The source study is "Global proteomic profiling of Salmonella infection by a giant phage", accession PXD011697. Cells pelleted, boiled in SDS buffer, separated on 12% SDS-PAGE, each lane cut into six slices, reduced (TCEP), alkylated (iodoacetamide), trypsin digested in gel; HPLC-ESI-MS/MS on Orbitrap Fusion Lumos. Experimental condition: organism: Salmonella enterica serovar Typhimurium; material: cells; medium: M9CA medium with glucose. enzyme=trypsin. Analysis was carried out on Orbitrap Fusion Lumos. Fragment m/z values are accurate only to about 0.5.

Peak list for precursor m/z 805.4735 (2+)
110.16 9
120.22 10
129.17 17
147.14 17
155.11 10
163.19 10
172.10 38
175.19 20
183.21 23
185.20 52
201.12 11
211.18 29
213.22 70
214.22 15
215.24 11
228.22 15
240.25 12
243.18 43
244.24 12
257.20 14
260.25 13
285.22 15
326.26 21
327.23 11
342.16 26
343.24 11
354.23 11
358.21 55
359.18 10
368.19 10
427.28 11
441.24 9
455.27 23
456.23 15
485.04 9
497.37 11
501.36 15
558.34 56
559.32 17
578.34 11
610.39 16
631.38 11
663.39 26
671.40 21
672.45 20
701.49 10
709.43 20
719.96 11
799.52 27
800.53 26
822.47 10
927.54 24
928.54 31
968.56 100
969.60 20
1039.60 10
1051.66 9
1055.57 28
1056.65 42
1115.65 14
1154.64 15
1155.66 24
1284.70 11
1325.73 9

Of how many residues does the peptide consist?
It contains 15 residues.

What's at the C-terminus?
Lysine [K].

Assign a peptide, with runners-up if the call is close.
GNLPLM(ox)PGLTQLVLK, probability 99%

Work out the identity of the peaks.
- 968.56: y(9)
- 558.34: y(10)^2
- 243.18: y(2)-NH3
- 172.10: b(2)
- 342.16: y(3)-NH3
- 663.39: y(12)^2
- 455.27: y(4)-NH3
- 969.60: y(9) iso1
- 129.17: y(1)-H2O
- 147.14: y(1)
- 285.22: b(3)
- 257.20: a(3)
- 1115.65: y(10)
- 260.25: y(2)
- 719.96: y(13)^2
- 354.23: a(4)
- 155.11: b(2)-NH3
- 701.49: y(6)
- 485.04: y(9)^2
- 1325.73: y(12)

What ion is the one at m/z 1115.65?
m/z 1115.65 is identified as y(10), representing the last 10 residues (MPGLTQLVLK), charge 1+.